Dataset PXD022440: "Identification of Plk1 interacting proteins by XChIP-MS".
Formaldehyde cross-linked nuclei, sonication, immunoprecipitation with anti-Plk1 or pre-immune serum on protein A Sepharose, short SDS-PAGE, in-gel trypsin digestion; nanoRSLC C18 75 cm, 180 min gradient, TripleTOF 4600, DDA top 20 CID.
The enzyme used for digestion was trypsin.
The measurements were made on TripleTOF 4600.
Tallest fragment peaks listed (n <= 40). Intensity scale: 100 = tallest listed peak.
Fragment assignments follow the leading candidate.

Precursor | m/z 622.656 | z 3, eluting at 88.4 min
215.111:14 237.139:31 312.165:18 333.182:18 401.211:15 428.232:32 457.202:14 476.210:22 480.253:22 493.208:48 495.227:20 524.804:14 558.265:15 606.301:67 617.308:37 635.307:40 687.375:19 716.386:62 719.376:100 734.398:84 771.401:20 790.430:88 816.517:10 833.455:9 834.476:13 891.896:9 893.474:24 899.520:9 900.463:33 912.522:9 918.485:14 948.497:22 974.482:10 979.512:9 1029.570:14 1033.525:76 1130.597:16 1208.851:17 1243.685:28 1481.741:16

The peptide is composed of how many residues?
17 residues in total.

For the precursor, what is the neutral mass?
In daltons, 1864.946, from (m/z − 1.00728) × 3.

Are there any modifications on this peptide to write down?
Yes; carbamidomethylation on C14.

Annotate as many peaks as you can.
ion	m/z
y6	719.376
y7	790.430
b7	734.398
y9	1033.525
y5	606.301
b7-H2O	716.386
y4	493.208
b6	635.307
b6-H2O	617.308
y8-H2O	900.463
b2	237.139
b9	948.497
b13^2	687.375
y3	333.182
int. VDSV	401.211
y8	918.485
b8	833.455

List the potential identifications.
VHPVDSVVDQAIIC(cam)GEK
Confidence in the match: 99%

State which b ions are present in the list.
b2, b6, b7, b8, b9 and b13.